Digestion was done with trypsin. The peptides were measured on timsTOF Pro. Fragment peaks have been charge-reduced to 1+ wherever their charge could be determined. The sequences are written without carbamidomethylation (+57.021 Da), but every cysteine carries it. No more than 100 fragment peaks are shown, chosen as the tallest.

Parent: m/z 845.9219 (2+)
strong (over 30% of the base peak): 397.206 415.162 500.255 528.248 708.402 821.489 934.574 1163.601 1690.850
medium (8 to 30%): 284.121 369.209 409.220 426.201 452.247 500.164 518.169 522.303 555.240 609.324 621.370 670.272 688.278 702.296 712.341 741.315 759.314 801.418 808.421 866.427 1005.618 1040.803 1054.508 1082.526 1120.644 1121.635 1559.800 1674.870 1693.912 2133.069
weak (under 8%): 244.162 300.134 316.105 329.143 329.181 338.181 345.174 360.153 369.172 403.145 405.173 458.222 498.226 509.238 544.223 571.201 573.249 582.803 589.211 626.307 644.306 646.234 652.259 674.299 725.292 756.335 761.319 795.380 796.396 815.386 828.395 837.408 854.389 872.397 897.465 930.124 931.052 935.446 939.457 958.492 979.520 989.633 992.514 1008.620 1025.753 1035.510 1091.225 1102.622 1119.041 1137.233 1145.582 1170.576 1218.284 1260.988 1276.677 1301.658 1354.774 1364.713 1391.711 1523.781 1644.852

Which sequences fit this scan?
MPADLPSLAADFVESK
Estimated confidence: 99%
Also possible: none close

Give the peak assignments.
y5 at 609.324, y7 at 795.380, y8 at 866.427, y9 at 979.520, y11 at 1163.601, y12 at 1276.677, y13 at 1391.711, y15 at 1559.800, b3 at 300.134, b4 at 415.162, b5 at 528.248, b7 at 712.341, b11 at 1082.526, y3-H2O at 345.174, y11-H2O at 1145.582, a5 at 500.255, prec-NH3++ at 837.408, prec at 1690.850, PADL internal at 397.206

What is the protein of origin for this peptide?
Albumin (ALB, P02768), residues 322 to 337.

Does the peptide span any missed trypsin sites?
No missed cleavages.